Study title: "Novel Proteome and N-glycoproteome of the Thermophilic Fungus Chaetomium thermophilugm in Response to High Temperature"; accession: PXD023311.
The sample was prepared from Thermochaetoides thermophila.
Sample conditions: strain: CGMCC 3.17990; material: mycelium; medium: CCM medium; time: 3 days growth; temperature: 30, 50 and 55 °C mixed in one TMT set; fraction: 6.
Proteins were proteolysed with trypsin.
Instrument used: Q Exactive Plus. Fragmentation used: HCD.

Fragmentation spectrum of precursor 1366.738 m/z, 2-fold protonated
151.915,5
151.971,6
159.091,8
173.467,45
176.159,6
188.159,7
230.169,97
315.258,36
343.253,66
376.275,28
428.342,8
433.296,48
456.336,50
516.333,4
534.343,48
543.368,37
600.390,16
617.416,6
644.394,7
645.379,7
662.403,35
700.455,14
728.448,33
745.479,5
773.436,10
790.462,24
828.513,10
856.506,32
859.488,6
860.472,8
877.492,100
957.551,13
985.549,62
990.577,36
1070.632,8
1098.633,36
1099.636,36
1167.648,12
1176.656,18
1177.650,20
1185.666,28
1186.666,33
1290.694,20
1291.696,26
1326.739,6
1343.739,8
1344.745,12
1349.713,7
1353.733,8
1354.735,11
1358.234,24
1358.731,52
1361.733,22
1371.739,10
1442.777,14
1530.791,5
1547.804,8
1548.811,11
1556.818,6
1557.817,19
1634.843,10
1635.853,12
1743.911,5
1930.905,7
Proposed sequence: (tmt)-ILSGQQELSWANWISQQTGK(tmt)
Probability: 99%
Calculated monoisotopic mass: 2731.4699 Da; Bonds covered: 19 of 19; Protein: Uncharacterized protein (CTHT_0011220, G0S0U0); Residues: 184-203; Measured neutral mass: 2731.461 Da
Annotation:
immonium W 159.091
cleaved tag 230.169
a1 315.258
b1 343.253
y1 376.275
a2 428.342
y2 433.296
b2 456.336
y3-H2O 516.333
y3 534.343
b3 543.368
b4 600.390
y4-H2O 644.394
y4-NH3 645.379
y4 662.403
a5 700.455
b5 728.448
y5-NH3 773.436
y5 790.462
a6 828.513
b6 856.506
y6-H2O 859.488
y6-NH3 860.472
y6 877.492
a7 957.551
b7 985.549
y7 990.577
a8 1070.632
b8 1098.633
b8 iso1 1099.636
b9-H2O 1167.648
y8 1176.656
y8 iso1 1177.650
b9 1185.666
b9 iso1 1186.666
y9 1290.694
y9 iso1 1291.696
a10 1343.739
a10 iso1 1344.745
b10-H2O 1353.733
b10-H2O iso1 1354.735
precursor-NH3 2+ 1358.234
precursor-NH3 2+ iso1 1358.731
y10 1361.733
b10 1371.739
b11 1442.777
y11-NH3 1530.791
y11 1547.804
y11 iso1 1548.811
b12 1556.818
y12 1634.843
y12 iso1 1635.853